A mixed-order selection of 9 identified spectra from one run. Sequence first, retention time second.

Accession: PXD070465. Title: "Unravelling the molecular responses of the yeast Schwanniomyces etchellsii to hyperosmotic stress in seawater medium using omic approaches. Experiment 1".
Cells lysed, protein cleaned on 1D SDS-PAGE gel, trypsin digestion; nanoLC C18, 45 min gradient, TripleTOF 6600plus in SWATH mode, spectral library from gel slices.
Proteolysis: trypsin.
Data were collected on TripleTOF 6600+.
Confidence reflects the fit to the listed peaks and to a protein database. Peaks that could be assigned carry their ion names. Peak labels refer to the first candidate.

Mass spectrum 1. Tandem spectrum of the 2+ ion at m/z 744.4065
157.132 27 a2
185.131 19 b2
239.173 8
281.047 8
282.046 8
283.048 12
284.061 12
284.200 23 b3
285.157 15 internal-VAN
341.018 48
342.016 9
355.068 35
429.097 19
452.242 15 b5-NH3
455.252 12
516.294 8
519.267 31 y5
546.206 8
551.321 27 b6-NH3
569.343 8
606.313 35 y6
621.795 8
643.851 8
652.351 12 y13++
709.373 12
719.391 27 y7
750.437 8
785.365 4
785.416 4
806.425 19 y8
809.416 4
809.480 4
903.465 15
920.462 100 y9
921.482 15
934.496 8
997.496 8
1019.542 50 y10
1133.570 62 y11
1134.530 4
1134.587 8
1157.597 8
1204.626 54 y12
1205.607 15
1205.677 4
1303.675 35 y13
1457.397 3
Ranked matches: {"AIVANVNSISPSSTK": 0.99}
Recorded at 15.4 min

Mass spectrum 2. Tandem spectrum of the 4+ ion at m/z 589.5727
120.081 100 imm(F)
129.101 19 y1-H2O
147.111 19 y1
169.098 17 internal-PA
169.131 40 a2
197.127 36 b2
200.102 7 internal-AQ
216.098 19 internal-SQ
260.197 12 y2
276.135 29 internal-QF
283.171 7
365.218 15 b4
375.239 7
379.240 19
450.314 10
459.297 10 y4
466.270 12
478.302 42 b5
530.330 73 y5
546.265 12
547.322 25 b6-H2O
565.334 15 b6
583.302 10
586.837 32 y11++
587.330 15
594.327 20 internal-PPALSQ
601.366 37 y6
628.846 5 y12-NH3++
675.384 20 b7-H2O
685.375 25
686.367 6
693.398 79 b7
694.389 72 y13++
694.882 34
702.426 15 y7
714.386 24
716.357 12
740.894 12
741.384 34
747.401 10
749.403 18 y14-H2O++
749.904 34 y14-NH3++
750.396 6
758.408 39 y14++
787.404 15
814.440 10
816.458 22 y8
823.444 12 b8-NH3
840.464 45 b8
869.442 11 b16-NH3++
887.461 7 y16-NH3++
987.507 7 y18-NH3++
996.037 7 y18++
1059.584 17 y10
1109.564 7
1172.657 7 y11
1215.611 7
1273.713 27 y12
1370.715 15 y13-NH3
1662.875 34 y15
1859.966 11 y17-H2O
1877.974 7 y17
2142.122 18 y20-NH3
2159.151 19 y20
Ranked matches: {"VPPALSQFQNTLDKNTAAQALK": 0.85, "PVPALSQFQNTLDKNTAAQALK": 0.10}
Recorded at 26.7 min

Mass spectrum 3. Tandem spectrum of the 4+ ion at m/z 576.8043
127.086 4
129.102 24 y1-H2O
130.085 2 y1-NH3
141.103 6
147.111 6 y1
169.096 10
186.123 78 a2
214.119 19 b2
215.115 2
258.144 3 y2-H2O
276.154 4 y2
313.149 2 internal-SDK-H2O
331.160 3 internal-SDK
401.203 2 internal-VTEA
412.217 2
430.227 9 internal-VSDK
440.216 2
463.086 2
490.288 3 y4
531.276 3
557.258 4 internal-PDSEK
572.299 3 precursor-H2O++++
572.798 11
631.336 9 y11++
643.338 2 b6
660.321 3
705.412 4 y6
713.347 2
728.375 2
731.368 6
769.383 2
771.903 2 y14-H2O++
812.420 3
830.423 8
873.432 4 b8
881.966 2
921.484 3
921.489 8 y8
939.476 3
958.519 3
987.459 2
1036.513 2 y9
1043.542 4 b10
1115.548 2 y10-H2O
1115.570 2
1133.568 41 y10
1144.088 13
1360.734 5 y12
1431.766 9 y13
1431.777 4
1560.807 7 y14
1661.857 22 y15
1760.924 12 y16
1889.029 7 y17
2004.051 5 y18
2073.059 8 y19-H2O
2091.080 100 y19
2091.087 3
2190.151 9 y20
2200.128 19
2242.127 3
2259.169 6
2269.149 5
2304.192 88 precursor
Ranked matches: {"NVSDKVTEAVKPDSEKSTLEK": 0.99}
Recorded at 11.6 min

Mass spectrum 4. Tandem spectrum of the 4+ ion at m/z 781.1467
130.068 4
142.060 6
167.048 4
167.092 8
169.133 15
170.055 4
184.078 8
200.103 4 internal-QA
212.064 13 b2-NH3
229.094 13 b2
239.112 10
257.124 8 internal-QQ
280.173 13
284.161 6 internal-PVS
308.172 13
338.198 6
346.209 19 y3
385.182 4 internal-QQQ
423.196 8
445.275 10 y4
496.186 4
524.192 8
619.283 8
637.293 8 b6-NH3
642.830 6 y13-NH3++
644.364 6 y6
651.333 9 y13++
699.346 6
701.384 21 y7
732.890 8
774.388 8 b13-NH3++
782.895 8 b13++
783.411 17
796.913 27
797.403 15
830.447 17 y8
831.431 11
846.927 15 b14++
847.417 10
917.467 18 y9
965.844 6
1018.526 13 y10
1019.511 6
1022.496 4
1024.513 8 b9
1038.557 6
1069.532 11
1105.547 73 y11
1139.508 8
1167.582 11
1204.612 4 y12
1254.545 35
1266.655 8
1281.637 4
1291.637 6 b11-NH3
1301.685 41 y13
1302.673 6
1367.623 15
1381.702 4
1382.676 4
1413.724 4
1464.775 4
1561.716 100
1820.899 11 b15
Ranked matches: {"NNPNTIEQLRQQQQQPVSTSEGQAVAQK": 0.99}
Recorded at 15.0 min

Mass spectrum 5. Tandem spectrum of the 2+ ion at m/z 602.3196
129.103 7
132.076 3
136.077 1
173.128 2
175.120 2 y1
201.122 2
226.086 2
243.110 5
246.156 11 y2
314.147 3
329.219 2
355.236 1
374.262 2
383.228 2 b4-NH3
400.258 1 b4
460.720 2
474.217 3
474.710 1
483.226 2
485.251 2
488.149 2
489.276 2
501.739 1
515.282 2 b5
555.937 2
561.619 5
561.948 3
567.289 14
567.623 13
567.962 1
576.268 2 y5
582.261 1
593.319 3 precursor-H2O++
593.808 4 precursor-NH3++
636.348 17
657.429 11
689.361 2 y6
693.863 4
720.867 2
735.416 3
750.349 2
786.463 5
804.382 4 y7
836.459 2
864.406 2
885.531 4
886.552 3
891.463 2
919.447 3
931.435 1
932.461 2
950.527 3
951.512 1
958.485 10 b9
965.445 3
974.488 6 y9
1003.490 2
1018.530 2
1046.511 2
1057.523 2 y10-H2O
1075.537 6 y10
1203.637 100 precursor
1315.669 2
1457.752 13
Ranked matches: {"KTGLDITNDAR": 0.99}
Recorded at 9.2 min

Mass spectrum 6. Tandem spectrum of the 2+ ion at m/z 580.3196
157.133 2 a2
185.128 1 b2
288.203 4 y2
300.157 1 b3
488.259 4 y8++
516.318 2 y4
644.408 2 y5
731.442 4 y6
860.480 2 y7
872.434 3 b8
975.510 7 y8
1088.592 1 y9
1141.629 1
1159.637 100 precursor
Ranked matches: {"ALDESKVEIR": 0.99}
Recorded at 10.4 min

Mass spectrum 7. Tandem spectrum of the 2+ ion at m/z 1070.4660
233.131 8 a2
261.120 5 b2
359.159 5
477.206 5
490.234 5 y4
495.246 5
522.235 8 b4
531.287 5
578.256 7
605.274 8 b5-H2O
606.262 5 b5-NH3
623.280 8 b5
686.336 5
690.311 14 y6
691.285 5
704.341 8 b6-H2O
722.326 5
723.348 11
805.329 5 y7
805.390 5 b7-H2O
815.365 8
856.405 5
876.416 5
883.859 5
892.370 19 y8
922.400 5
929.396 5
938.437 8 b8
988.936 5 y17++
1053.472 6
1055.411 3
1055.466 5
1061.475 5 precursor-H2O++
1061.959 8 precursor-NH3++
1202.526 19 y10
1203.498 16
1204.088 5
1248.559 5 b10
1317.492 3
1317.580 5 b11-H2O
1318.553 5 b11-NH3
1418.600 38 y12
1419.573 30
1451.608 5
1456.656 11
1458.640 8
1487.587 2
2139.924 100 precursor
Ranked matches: {"YPNFTVTDFYSDAENSNR": 0.99}
Recorded at 28.4 min

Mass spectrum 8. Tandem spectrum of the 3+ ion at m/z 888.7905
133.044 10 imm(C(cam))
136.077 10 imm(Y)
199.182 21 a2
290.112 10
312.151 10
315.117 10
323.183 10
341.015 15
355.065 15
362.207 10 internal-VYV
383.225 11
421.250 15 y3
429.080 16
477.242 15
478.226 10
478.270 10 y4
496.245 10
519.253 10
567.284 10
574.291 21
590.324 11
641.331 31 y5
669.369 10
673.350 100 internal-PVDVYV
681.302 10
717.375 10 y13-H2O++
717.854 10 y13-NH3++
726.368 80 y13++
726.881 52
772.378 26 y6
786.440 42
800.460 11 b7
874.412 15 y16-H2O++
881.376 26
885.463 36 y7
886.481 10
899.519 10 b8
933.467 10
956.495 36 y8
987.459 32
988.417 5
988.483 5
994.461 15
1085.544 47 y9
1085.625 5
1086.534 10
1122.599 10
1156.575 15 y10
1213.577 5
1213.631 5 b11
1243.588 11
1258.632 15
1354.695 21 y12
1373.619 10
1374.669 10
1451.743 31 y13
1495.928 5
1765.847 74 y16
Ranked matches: {"LIPVDVYVPGC[Carbamidomethyl]PPTAEALMYGVFR": 0.99}
Recorded at 41.4 min

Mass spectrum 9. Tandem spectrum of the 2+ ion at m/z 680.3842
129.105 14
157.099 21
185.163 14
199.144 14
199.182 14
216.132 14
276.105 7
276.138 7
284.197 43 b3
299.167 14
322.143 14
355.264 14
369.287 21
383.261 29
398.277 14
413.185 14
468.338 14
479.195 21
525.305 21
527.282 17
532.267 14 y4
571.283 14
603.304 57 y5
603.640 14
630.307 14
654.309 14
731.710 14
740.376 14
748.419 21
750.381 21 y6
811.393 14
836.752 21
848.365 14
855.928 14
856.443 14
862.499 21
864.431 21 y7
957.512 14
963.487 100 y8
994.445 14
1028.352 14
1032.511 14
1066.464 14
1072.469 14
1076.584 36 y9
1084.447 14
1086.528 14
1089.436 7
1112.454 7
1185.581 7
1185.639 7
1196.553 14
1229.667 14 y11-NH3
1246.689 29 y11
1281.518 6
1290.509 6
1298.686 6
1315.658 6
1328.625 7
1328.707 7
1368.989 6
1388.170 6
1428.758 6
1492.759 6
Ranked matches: {"LGLIVNFALRDE": 0.99}
Recorded at 32.2 min